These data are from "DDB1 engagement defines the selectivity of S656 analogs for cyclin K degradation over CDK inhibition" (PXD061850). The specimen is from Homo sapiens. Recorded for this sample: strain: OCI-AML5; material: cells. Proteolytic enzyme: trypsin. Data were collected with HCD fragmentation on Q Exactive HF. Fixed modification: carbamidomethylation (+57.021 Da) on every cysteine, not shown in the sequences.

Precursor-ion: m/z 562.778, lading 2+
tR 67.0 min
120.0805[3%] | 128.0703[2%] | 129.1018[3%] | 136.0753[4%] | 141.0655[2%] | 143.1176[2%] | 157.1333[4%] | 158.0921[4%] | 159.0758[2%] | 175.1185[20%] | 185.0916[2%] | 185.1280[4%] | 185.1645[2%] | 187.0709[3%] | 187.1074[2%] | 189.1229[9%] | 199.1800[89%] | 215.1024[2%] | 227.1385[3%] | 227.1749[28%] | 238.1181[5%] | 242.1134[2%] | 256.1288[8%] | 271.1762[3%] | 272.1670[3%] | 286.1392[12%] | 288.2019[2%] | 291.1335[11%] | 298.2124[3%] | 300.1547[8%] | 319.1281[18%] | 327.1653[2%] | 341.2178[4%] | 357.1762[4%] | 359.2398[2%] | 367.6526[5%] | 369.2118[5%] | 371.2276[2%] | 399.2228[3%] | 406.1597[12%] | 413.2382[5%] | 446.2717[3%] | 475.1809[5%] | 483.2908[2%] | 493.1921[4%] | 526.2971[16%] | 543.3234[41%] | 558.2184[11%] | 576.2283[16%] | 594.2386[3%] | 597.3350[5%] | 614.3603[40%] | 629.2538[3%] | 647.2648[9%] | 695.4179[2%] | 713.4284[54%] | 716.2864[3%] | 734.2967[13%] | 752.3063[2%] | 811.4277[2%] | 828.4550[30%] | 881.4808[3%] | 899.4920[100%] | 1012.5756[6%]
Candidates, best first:
1. (+26.02)-YESSTASALVA [90%]
Modified residues: an acetaldehyde adduct on the N-terminus
Calculated monoisotopic mass: 1123.5397 Da
Explained intensity: 16%
Backbone bonds with an ion: 6 of 10
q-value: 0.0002
Source protein: Small ribosomal subunit protein uS15 (RPS13, P62277)
Residues: 141-151
Taxon: Homo sapiens
Measured neutral mass: 1123.541 Da
Order not shown by the fragments: Y1-E2, A6-S7, A8-L9, V10-A11
Matched peaks: 136.0753: imm. Y | 189.1229: y2 | 291.1335: a2 | 319.1281: b2 | 371.2276: int. SALV | 406.1597: b3 | 475.1809: b4-18 | 493.1921: b4 | 576.2283: b5-18 | 594.2386: b5 | 647.2648: b6-18 | 734.2967: b7-18 | 752.3063: b7